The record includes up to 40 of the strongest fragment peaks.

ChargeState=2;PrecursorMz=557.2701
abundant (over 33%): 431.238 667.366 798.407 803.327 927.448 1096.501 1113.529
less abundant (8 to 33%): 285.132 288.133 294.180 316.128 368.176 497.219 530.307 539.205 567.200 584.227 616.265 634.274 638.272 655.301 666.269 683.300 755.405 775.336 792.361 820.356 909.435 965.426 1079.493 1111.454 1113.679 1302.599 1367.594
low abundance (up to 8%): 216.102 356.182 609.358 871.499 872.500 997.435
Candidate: WEMHVHFK (99%)
Formula: C53H72N14O11S | Calculated mass: 1112.5226 Da | Error: +2.8 ppm | Share of listed intensity explained: 54% | Backbone bonds with an ion: 6 of 7 | Taxon: Mus musculus | Measured neutral mass: 1112.526 Da
What each peak is: 1113.529 [parent], 798.407 [y6], 431.238 [y3], 927.448 [y7], 667.366 [y5], 530.307 [y4], 820.356 [b6], 792.361 [a6], 294.180 [y2], 316.128 [b2], 584.227 [b4], 497.219 [int EMHV], 655.301 [a5], 368.176 [int MHV], 909.435 [y7-H2O], 683.300 [b5], 288.133 [a2]

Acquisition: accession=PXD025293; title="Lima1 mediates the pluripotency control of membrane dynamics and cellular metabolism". Organism(s): Mus musculus. The study examines the role of Lima1 in mouse embryos and pluripotent stem cells, including its control by the naive pluripotency circuit and its function in membrane blebbing and mitochondrial energetics. This proteomics dataset identifies potential Lima1 interactors by proximity-dependent biotinylation followed by enrichment of biotinylated peptides. Recorded for this sample: treatment: proximity-dependent biotinylation of Lima1 interactors; extract: anti-biotin antibody enrichment of biotinylated peptides. Cleaved with trypsin. The data come from timsTOF Pro. Fragments with a clear isotope pattern were recalculated as singly charged ions.